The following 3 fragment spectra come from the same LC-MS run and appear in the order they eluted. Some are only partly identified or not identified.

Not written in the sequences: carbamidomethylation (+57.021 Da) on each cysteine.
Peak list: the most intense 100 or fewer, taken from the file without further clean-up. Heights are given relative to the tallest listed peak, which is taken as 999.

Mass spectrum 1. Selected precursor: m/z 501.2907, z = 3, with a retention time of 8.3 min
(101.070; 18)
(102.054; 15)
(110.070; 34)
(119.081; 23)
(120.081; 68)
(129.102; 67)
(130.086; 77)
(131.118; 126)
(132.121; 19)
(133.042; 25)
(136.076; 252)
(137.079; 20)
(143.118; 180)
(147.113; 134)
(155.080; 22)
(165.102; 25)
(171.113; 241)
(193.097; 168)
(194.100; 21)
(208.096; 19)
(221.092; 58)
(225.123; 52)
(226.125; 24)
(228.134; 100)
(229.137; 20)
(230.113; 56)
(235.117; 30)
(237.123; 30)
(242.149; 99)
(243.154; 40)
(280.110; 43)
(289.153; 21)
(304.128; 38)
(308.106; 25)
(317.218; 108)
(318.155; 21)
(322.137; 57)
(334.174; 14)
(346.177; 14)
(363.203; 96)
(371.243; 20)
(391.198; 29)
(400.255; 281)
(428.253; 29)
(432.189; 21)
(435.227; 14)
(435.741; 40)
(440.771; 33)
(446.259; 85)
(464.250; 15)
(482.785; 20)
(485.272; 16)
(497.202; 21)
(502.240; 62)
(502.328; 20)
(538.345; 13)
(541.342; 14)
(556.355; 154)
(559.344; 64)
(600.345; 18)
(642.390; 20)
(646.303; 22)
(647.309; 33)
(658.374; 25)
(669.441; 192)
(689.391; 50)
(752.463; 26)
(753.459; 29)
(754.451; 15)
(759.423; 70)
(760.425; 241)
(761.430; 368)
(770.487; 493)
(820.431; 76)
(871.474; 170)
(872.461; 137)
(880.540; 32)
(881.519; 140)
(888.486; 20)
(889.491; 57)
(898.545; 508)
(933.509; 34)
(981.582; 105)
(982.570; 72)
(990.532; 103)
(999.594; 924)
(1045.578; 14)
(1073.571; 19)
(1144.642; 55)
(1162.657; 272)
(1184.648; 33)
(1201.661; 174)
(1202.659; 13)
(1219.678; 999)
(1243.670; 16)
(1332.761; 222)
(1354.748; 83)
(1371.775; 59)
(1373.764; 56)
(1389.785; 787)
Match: no peptide assigned

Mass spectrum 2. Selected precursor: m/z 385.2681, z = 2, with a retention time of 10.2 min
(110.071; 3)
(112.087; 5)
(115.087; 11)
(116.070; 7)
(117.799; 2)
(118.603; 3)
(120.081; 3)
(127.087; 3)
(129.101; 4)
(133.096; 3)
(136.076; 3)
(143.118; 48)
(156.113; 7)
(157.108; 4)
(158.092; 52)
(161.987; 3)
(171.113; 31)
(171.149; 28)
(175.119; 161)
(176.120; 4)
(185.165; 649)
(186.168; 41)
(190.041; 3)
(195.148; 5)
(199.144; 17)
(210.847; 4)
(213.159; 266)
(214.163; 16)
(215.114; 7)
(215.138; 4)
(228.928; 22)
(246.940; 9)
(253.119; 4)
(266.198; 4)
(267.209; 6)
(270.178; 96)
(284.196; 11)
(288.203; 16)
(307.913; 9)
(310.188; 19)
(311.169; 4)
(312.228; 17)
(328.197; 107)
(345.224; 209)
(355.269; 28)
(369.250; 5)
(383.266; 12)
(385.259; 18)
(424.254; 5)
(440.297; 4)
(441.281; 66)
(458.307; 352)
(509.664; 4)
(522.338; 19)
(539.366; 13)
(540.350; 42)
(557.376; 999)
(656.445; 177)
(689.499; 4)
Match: LVVLGIR
Confidence: 0.90
Peak annotations:
imm. R-NH3	112.087
internal LG-CO	143.118
y1-H2O	157.108
y1-NH3	158.092
internal LG	171.113
internal VV-CO	171.149
y1	175.119
y1 13C	176.120
a2	185.165
a2 13C	186.168
b2-H2O	195.148
internal VV	199.144
b2	213.159
b2 13C	214.163
internal LGI	284.196
y2	288.203
b3	312.228
y3-NH3	328.197
y3	345.224
internal VVLG	369.250
internal VLGI	383.266
y4-H2O	440.297
y4-NH3	441.281
y4	458.307
y5-NH3	540.350
y5	557.376
y6	656.445

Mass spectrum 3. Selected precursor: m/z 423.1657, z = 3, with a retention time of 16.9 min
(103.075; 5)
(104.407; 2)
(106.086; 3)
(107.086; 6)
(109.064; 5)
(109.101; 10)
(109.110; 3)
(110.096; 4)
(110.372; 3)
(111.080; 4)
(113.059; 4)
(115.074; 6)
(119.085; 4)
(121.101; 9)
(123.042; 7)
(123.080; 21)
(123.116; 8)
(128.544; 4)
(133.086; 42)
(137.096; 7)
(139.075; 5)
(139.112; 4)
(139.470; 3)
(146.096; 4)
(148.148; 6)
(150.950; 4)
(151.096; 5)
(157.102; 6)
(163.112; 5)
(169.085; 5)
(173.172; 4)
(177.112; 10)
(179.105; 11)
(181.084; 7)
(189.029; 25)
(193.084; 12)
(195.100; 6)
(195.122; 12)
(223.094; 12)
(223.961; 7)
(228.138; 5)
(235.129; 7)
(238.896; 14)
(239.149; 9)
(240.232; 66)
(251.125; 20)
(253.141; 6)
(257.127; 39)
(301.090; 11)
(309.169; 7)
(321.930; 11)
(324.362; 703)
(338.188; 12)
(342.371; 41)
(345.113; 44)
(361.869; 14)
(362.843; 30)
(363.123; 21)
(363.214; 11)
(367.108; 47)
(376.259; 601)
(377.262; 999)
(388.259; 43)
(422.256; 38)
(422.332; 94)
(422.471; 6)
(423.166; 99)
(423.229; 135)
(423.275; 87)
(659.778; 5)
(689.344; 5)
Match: unidentified

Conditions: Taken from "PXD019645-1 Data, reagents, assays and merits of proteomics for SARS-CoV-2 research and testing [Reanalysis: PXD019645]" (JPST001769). The peptides result from digestion with trypsin. The measurements were made on Orbitrap Fusion Lumos.